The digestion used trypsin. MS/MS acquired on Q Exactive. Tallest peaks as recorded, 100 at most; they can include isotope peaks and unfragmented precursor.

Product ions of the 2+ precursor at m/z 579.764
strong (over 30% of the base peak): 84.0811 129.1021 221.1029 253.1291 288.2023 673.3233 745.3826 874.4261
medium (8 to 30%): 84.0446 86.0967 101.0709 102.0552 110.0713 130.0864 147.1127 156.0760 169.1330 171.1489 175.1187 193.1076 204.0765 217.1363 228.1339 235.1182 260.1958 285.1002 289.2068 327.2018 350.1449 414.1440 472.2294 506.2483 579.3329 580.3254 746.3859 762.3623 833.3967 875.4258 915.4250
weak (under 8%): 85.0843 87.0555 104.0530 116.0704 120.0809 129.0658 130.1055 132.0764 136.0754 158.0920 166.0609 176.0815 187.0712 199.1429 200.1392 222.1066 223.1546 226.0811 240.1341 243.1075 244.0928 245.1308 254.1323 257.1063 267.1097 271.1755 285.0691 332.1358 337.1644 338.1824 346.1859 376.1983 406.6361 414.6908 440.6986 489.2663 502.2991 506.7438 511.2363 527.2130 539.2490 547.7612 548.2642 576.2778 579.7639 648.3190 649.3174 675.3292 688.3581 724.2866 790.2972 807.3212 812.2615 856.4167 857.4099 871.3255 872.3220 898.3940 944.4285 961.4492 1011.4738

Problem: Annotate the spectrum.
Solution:
* 175.1187 = y1
* 288.2023 = y2
* 502.2991 = y4
* 688.3581 = y6
* 745.3826 = y7
* 874.4261 = y8
* 1011.4738 = y9
* 506.2483 = y9²⁺
* 285.1002 = b2
* 414.1440 = b3
* 871.3255 = b8
* 158.0920 = y1-NH3
* 271.1755 = y2-NH3
* 856.4167 = y8-H2O
* 221.1029 = b2-CH4SO
* 350.1449 = b3-CH4SO
* 807.3212 = b8-CH4SO
* 257.1063 = a2
* 547.7612 = precursor-CH4SO²⁺
* 579.7639 = precursor²⁺
* 226.0811 = EGG-H2O internal
* 244.0928 = EGG internal
* 84.0446 = immonium E-H2O
* 86.0967 = immonium L/I
* 102.0552 = immonium E
* 104.0530 = immonium M
* 110.0713 = immonium H
* 222.1066 = b2-CH4SO 13C
* 289.2068 = y2 13C
* 548.2642 = precursor-CH4SO²⁺ 13C
* 746.3859 = y7 13C
* 872.3220 = b8 13C
* 875.4258 = y8 13C

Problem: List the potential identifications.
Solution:
  M[Oxidation]HEGGEVDIR (confidence 0.99)

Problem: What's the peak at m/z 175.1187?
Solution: The ion y1 accounts for m/z 175.1187: the last residue (R), charge 1+.